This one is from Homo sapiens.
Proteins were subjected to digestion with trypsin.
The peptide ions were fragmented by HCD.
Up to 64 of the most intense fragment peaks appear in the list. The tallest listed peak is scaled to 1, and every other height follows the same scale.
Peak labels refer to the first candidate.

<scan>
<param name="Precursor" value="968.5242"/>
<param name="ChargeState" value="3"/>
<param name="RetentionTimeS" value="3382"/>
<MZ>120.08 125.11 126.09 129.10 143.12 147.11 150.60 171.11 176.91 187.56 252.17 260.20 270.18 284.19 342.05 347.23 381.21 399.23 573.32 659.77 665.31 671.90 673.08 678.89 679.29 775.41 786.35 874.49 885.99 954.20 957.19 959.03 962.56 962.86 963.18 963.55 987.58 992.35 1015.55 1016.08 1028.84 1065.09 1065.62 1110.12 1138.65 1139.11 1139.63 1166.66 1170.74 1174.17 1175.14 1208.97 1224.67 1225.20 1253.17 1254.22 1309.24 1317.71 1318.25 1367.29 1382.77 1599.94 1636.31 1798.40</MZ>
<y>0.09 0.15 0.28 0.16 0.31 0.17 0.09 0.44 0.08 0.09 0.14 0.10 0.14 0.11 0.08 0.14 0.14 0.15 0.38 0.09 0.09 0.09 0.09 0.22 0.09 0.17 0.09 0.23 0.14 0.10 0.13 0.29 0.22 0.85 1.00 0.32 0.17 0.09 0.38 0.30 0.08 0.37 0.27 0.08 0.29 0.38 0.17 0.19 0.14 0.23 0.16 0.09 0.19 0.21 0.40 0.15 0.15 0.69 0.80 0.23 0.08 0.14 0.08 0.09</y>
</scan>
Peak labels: y1 +K at 147.11; y2 +L at 260.20; y3 +S at 347.23; y5 +PE at 573.32; y18++ at 1015.55; y19++ +V at 1065.09; y22++ +TAF at 1224.67; y23++ +G at 1253.17; y24++ +E at 1317.71; b1 +(+42.01)-K at 171.11; b2 +V at 270.18; b3 +E at 399.23; b7 at 775.41; y1-H2O at 129.10; b2-H2O at 252.17; b3-H2O at 381.21; a1 at 143.12; precursor-NH3+++ at 962.86; immonium F at 120.08
First choice: (+42.01)-KVEGTAFVIFGIQDGEQRISLPESLK
ID confidence: strong, 90%
Mods: acetylation on the N-terminus; Intensity explained: 38%; Cleavages seen: 10 of 25; Organism: Homo sapiens; Residues the ladder does not order: T5-F7, I9-L21, P22-E23